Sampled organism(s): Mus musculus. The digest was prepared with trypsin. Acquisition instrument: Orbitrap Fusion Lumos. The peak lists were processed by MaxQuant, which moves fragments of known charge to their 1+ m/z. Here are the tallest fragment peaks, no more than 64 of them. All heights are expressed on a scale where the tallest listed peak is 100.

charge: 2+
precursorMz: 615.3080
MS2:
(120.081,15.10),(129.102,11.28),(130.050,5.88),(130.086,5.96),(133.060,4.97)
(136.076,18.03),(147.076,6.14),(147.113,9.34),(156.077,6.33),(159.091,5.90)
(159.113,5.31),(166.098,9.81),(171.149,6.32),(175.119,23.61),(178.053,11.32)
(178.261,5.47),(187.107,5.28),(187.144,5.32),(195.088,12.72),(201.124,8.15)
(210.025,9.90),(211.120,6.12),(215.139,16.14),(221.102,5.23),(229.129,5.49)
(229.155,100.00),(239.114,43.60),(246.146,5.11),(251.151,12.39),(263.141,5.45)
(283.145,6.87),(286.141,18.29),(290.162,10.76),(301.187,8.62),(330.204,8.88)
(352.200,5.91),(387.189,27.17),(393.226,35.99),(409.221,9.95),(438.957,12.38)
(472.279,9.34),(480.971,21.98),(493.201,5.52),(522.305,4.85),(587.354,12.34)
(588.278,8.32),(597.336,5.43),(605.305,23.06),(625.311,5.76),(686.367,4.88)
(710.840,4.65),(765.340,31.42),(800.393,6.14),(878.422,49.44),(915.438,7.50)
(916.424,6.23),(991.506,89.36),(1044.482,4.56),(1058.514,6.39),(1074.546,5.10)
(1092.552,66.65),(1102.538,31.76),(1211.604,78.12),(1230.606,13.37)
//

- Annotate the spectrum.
  immonium F = 120.081, y1 = 175.119, TL-28 internal = 187.144, a2 = 211.120, TL internal = 215.139, b2-18 = 221.102, y2-17 = 229.129, b2 = 239.114, b3 = 352.200, y3 = 393.226, y5-17 = 588.278, y5 = 605.305, b5 = 625.311, y6 = 765.340, y7 = 878.422, y8 = 991.506, y9-18 = 1074.546, y9 = 1092.552

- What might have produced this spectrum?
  {"HTLLC(+57.02)PDFAR": "firm, 99%"}